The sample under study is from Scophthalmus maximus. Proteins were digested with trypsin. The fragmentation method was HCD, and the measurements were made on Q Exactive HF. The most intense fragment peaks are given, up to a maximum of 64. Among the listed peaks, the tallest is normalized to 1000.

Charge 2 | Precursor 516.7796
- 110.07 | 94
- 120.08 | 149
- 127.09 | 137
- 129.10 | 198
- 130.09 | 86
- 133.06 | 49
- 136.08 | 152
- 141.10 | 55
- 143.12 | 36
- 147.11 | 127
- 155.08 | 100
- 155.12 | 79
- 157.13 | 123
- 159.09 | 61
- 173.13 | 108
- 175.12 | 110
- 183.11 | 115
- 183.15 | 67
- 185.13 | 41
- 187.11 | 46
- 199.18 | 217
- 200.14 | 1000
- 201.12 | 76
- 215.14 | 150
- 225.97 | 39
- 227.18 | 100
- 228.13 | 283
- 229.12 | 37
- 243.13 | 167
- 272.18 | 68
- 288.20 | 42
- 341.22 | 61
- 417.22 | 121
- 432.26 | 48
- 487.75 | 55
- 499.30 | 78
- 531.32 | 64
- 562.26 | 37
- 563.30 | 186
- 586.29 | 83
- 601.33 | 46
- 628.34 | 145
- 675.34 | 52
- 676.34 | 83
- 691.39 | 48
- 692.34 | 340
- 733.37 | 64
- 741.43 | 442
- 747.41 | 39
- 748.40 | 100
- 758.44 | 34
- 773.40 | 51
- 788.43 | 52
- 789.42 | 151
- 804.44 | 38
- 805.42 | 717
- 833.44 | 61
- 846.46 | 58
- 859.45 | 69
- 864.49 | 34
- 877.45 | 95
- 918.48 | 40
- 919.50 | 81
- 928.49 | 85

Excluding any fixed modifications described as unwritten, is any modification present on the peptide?
Affirmative: oxidation on M6.

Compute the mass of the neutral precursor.
1031.545 Da [(m/z − 1.00728) × 2].

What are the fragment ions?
[(175.12, "y1"), (563.30, "y5"), (692.34, "y6"), (805.42, "y7"), (228.13, "b2"), (341.22, "b3"), (499.30, "y5-CH4SO"), (628.34, "y6-CH4SO"), (741.43, "y7-CH4SO"), (200.14, "a2")]

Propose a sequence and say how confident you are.
#1 NILEAM(+15.99)IGR (0.90)

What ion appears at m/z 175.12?
The ion at m/z 175.12 is y1, corresponding to the last residue (R), charge 1+.

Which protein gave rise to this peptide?
Putative flavin reductase (NADPH) isoform 2 (SMAX5B_019970, A0A2U9B446), residues 94 to 102 (other genes whose proteins hold it: 2).

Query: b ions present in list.
b2 and b3.

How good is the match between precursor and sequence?
The calculated m/z comes out at 516.7790, for an error of +1.2 ppm.